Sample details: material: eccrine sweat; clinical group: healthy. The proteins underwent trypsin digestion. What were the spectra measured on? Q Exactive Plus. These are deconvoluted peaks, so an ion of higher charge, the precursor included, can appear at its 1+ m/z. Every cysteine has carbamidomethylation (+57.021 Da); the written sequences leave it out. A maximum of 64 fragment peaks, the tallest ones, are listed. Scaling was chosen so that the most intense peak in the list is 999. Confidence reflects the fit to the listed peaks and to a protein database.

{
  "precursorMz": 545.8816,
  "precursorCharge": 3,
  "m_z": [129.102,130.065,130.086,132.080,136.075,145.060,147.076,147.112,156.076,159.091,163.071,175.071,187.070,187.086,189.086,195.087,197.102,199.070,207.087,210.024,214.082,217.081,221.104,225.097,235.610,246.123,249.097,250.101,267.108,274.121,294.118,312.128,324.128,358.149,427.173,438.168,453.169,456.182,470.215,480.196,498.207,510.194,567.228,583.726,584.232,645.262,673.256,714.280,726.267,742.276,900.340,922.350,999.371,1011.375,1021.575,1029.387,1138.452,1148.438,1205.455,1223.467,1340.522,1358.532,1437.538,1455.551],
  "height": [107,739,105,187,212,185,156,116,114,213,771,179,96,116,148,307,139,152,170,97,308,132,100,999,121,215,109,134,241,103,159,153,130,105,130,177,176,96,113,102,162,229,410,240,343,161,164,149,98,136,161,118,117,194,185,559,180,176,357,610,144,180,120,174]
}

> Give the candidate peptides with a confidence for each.
HSSWSEGEEHGYSSG
P(correct): 99%

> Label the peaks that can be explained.
225.10: b2
163.07: y2
1223.47: b11
1029.39: b9
567.23: b5-H2O
1205.46: b11-H2O
584.23: b10^2 iso1
195.09: internal HG
267.11: internal EH
583.73: b10^2
159.09: imm W
136.08: imm Y
1011.38: b9-H2O
145.06: y2-H2O
175.07: internal SS
453.17: internal GEEH
1148.44: b10-H2O
1455.55: b13-H2O
207.09: b2-H2O
498.21: b4
900.34: b8
294.12: b3-H2O
147.08: internal SS-CO
312.13: b3
199.07: internal SE-H2O
714.28: b6
189.09: internal SE-CO
197.10: a2
250.10: y3
217.08: internal SE
324.13: internal EHG
922.35: y9
470.22: a4
249.10: internal EH-H2O
358.15: internal HGY
480.20: b4-H2O
187.07: internal EG

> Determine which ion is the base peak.
The peak at m/z 225.097 is b2: the first 2 residues (HS), charge 1+.

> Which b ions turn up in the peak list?
b2, b3, b4, b6, b8, b9, b10 and b11.

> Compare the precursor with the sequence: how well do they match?
Error in ppm: -0.2 (calculated m/z 545.8817).